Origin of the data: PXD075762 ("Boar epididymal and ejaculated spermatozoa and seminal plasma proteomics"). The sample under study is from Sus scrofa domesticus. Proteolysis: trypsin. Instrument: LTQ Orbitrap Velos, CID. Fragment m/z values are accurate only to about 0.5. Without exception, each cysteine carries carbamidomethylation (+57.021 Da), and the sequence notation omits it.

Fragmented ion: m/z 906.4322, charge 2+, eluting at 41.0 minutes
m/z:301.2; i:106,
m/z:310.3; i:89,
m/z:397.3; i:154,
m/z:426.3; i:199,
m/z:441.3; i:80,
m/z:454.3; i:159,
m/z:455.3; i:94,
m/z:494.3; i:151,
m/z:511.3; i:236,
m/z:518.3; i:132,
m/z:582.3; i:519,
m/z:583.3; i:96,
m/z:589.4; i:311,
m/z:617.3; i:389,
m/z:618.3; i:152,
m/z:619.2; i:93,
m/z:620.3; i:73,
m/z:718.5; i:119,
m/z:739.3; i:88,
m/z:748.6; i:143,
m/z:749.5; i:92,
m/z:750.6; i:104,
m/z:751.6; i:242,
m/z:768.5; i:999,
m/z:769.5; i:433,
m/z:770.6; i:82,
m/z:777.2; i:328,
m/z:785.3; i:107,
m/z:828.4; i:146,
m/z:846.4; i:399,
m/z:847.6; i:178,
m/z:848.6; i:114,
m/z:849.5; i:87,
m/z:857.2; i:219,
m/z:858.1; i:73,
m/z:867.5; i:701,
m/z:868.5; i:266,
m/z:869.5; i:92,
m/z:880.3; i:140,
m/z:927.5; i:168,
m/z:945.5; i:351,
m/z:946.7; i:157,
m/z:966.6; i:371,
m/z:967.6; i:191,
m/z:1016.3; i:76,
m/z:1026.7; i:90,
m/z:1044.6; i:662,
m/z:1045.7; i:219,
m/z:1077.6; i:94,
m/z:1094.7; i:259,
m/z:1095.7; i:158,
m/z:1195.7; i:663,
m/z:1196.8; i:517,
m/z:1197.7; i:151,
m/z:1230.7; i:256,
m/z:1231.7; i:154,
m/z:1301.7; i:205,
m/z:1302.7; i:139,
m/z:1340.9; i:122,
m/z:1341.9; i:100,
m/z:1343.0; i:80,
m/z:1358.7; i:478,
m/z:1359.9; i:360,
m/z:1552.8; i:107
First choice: VCGHYTQVVWANSYK
Certainty: 99%
Competing matches: none
Molecular formula: C82H118N22O23S; Precursor mass error: +2.1 ppm; Bond coverage: 13 of 14; Precursor neutral mass: 1810.850 Da; Order not fixed by the main ion series: Y14-K15
Identified fragments:
y(2): 310.3
y(3): 397.3
y(4): 511.3
y(5): 582.3
y(6): 768.5
y(7): 867.5
y(8): 966.6
y(9): 1094.7
y(10): 1195.7
y(11): 1358.7
y(12)++: 748.6
y(13): 1552.8
y(13)++: 777.2
y(14)++: 857.2
b(4): 454.3
b(5): 617.3
b(6): 718.5
b(7): 846.4
b(8): 945.5
b(9): 1044.6
b(10): 1230.7
b(11): 1301.7
y(4)-NH3: 494.3
y(9)-NH3: 1077.6
b(7)-H2O: 828.4
b(8)-H2O: 927.5
a(4): 426.3
a(5) or y(10)-H2O++: 589.4
y(5) 13C: 583.3
b(5) 13C: 618.3
y(6) 13C: 769.5
y(7) 13C: 868.5
b(8) 13C: 946.7
y(8) 13C: 967.6
b(9) 13C: 1045.7
y(9) 13C: 1095.7
y(10) 13C: 1196.8
b(10) 13C: 1231.7
b(11) 13C: 1302.7
y(11) 13C: 1359.9